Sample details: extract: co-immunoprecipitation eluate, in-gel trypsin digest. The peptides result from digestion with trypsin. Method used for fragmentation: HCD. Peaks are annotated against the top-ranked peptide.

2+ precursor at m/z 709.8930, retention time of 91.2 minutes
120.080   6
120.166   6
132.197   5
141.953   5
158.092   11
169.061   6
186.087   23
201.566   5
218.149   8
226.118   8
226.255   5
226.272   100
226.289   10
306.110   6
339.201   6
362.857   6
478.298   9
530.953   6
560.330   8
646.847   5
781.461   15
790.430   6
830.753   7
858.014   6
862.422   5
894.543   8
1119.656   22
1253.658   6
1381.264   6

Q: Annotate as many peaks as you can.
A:
218.149 y2+ +AK
478.298 y4+ +FL
781.461 y7+ +GFV
894.543 y8+ +L
1119.656 y10+ +PQ
560.330 y10++
186.087 b2+ +NA
169.061 b2-NH3+
158.092 a2+
339.201 int(PQL)
120.080 Imm-F

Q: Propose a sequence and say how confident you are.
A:
- NANPQLGFVFLAK - 0.99

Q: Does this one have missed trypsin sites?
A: Zero.

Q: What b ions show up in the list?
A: b2.

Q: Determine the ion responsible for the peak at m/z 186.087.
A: m/z: 186.087 | Ion: b2+ | Description: the first 2 residues (NA), charge 1+

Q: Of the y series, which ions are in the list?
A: y2, y4, y7, y8 and y10.